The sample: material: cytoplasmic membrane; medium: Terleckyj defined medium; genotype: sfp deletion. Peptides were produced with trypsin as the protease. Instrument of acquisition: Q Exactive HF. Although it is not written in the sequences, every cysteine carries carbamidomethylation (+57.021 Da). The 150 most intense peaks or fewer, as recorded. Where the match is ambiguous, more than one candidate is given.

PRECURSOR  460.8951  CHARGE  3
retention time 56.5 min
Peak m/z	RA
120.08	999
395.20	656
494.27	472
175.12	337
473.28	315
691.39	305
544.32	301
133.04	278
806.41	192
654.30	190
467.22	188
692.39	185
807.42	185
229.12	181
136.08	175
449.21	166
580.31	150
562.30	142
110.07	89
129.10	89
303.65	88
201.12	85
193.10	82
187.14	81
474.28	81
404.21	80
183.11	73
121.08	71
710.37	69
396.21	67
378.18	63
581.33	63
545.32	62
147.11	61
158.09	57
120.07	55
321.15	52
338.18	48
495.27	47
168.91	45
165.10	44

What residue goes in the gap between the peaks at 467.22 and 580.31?
It works out to 113.09, which fits leucine or isoleucine (L/I) (residue mass 113.08).

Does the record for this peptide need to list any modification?
None to report.

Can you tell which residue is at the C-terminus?
Arginine, symbol R.

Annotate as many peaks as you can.
y1	175.12
y2	338.18
y3	395.20
y4	494.27
y5	654.30
b2	229.12
b4	467.22
b5	580.31
y1-NH3	158.09
y2-NH3	321.15
y3-NH3	378.18
b4-H2O	449.21
b5-H2O	562.30
a2	201.12
H immonium	110.07
F immonium	120.08
C(cam) immonium	133.04
Y immonium	136.08
F immonium M+1	121.08
y3 M+1	396.21
y4 M+1	495.27

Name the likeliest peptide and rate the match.
LDHTIFCVGYR - high
Likely co-fragmented peptide: LDFAALNR (2+), giving y4 473.28, y5 544.32, y6 691.39, y7 806.41